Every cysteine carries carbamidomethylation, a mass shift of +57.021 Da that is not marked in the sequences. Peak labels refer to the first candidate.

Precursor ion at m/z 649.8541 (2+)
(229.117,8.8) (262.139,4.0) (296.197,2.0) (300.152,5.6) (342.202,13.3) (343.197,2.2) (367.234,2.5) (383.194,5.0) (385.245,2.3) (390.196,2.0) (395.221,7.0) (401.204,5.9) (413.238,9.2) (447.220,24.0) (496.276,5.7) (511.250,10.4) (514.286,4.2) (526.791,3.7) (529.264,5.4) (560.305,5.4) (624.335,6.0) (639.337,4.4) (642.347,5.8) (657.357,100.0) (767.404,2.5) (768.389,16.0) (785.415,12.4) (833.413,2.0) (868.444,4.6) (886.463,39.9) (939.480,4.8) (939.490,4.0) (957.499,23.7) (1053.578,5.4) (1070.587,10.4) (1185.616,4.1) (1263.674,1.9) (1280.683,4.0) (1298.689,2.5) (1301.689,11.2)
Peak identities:
y(2): 262.139
y(3): 390.196
y(4): 447.220
y(5): 560.305
y(6): 657.357
y(7): 785.415
y(8): 886.463
y(9): 957.499
y(10): 1070.587
y(11): 1185.616
b(2): 229.117
b(3): 342.202
b(4): 413.238
b(5): 514.286
b(6): 642.347
y(6)-H2O: 639.337
y(7)-H2O: 767.404
y(7)-NH3: 768.389
y(8)-H2O: 868.444
y(9)-H2O: 939.490
y(10)-H2O++: 526.791
b(5)-H2O: 496.276
b(6)-H2O: 624.335
a(4): 385.245
prec: 1298.689
int. DLAT: 401.204
int. PIGQD: 511.250
Peptide candidates:
1. IDLATQPIGQDK 0.99
Modifications: none
Explained intensity: 85%
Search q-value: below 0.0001
Source protein: Aconitate hydratase (acnA, A0A0H3CE29)
Taxon: Caulobacter vibrioides
Measured neutral mass: 1297.694 Da
Order taken from the database: D11-K12

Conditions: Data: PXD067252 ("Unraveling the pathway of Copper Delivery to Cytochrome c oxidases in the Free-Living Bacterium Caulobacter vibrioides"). Organism(s): Caulobacter vibrioides NA1000. The digestion used trypsin. Recorded on timsTOF Pro.